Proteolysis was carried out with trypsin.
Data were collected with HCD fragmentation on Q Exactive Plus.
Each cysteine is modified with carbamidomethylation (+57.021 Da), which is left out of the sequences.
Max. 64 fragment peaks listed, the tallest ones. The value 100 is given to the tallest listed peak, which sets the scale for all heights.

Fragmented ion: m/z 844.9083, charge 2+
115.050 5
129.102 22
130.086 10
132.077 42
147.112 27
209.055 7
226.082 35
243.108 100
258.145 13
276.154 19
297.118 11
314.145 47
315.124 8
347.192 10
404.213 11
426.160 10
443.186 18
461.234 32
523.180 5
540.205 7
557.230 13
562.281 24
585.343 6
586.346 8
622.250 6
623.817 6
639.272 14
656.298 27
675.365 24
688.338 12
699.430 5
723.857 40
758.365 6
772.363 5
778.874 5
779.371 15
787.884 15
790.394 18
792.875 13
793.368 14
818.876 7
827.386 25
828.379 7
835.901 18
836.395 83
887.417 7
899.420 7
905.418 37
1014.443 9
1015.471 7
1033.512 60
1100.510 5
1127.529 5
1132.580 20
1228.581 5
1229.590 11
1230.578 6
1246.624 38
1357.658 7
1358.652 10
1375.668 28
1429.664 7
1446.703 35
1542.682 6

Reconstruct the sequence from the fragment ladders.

For precursor m/z 844.9083 and charge 2+: neutral mass 1687.802 Da.

Beginning at water plus a proton (19.018), read the y ions from the C-terminus:
y1 147.112: +128.094 = K
y2 276.154: +129.042 = E
y3 347.192: +71.038 = A
y4 404.213: +57.021 = G
y5 461.234: +57.021 = G
y6 562.281: +101.047 = T
y7 675.365: +113.084 = L/I
y8 790.394: +115.029 = D
y9 905.418: +115.024 = D
y10 1033.512: +128.094 = K
y11 1132.580: +99.068 = V
y12 1246.624: +114.044 = N
y13 1375.668: +129.044 = E
y14 1446.703: +71.035 = A
Between the last y ion and the whole peptide (MH+): 242.11 = possibly N + Q (order not shown)

b series (read from the N-terminus; start 1.007, a proton):
b2 243.108: +242.101 = possibly N + Q (order not shown)
b3 314.145: +71.037 = A
b4 443.186: +129.041 = E
b5 557.230: +114.044 = N
b6 656.298: +99.068 = V
b8 899.420: +243.122 = possibly D + K, or R + S (order not shown)
b9 1014.443: +115.023 = D
b10 1127.529: +113.086 = L/I
b11 1228.581: +101.052 = T

Sequence with mass gaps: {242.101}AENVKDDLTGGAEK. L stands for leucine or isoleucine, which have the same mass.

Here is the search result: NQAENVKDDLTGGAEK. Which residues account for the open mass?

Gap 242.101 -> NQ (242.102)
Its calculated mass is 1687.801 Da, and the precursor gives 1687.802.

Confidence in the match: firm, 99%
What each peak is: 147.112 -> y1, 276.154 -> y2, 347.192 -> y3, 404.213 -> y4, 461.234 -> y5, 562.281 -> y6, 675.365 -> y7, 790.394 -> y8, 905.418 -> y9, 1033.512 -> y10, 1132.580 -> y11, 1246.624 -> y12, 623.817 -> y12²⁺, 1375.668 -> y13, 688.338 -> y13²⁺, 1446.703 -> y14, 723.857 -> y14²⁺, 787.884 -> y15²⁺, 243.108 -> b2, 314.145 -> b3, 443.186 -> b4, 557.230 -> b5, 656.298 -> b6, 899.420 -> b8, 1014.443 -> b9, 1127.529 -> b10, 1228.581 -> b11, 129.102 -> y1-H2O, 130.086 -> y1-NH3, 258.145 -> y2-H2O, 1229.590 -> y12-NH3, 1357.658 -> y13-H2O, 1358.652 -> y13-NH3, 1429.664 -> y14-NH3, 778.874 -> y15-H2O²⁺, 779.371 -> y15-NH3²⁺, 226.082 -> b2-NH3, 297.118 -> b3-NH3, 426.160 -> b4-NH3, 540.205 -> b5-NH3, 639.272 -> b6-NH3, 835.901 -> p-H2O²⁺, 836.395 -> p-NH3²⁺, 115.050 -> int GG